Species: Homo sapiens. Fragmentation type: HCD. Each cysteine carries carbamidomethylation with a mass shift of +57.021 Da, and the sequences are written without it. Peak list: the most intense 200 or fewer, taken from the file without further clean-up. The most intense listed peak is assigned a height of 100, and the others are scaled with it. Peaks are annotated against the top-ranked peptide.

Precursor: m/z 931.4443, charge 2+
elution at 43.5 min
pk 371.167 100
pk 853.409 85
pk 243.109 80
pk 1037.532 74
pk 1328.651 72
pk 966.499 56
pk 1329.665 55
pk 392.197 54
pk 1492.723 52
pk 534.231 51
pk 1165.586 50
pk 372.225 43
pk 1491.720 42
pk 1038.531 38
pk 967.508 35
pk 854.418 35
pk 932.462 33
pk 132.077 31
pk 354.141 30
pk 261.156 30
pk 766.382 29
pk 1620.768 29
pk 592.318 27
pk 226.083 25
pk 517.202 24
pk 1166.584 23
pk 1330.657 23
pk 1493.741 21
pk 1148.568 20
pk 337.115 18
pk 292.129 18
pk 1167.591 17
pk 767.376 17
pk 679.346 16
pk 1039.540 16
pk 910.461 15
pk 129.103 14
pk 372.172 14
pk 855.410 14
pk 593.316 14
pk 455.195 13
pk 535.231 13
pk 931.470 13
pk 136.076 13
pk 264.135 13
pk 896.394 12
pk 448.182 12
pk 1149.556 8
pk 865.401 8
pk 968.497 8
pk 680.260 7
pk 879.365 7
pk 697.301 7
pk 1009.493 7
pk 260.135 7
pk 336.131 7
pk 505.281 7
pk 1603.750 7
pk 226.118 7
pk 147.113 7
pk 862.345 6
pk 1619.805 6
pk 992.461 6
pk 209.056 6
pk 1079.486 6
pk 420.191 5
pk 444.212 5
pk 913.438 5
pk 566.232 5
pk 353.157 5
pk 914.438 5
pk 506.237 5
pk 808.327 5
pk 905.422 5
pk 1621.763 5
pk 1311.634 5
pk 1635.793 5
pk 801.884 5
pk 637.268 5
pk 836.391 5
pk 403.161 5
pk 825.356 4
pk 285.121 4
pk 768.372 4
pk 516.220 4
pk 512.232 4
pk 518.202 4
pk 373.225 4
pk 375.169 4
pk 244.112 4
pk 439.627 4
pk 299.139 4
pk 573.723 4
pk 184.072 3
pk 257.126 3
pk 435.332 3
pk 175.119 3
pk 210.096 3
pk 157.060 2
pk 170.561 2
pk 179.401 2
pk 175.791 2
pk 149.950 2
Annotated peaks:
| m/z | ion |
|---|---|
| 129.103 | y1-H2O |
| 136.076 | Y immonium |
| 147.113 | y1 |
| 226.083 | b2-NH3 |
| 243.109 | b2 |
| 244.112 | b2 13C |
| 257.126 | int(QQ) |
| 261.156 | y2 |
| 264.135 | int(QY-CO) |
| 292.129 | int(QY) |
| 353.157 | b3-H2O |
| 354.141 | b3-NH3 |
| 371.167 | b3 |
| 372.172 | b3 13C |
| 375.169 | y3-NH3 |
| 392.197 | y3 |
| 420.191 | int(QQY) |
| 455.195 | int(QYY) |
| 505.281 | y4 |
| 506.237 | a4 |
| 516.220 | b4-H2O |
| 517.202 | b4-NH3 |
| 518.202 | b4-NH3 13C |
| 534.231 | b4 |
| 535.231 | b4 13C |
| 592.318 | y5 |
| 593.316 | y5 13C |
| 679.346 | y6 |
| 680.260 | b5-NH3 |
| 697.301 | b5 |
| 766.382 | y7 |
| 801.884 | y14-NH3^2 |
| 808.327 | b6-NH3 |
| 825.356 | b6 |
| 836.391 | y8-NH3 |
| 853.409 | y8 |
| 854.418 | y8 13C |
| 865.401 | y15-H2O^2 |
| 879.365 | b7-NH3 |
| 896.394 | b7 |
| 966.499 | y9 |
| 967.508 | y9 13C |
| 992.461 | b8-NH3 |
| 1009.493 | b8 |
| 1037.532 | y10 |
| 1038.531 | y10 13C |
| 1039.540 | y10 13C2 |
| 1079.486 | b9-NH3 |
| 1148.568 | y11-NH3 |
| 1165.586 | y11 |
| 1166.584 | y11 13C |
| 1167.591 | y11 13C2 |
| 1311.634 | y12-NH3 |
| 1328.651 | y12 |
| 1329.665 | y12 13C |
| 1330.657 | y12 13C2 |
| 1491.720 | y13 |
| 1492.723 | y13 13C |
| 1619.805 | y14 |
Plausible peptides: {"NQQYYQALSSSSIMNK": "firm, 99%"}
PTMs: none; Elemental formula: C79H124N22O28S; Precursor mass error: +3.5 ppm; Explained intensity: 78%; Bond coverage: 14 of 15; Source protein: Tropomodulin-1 (TMOD1, P28289); Protein positions: 143-158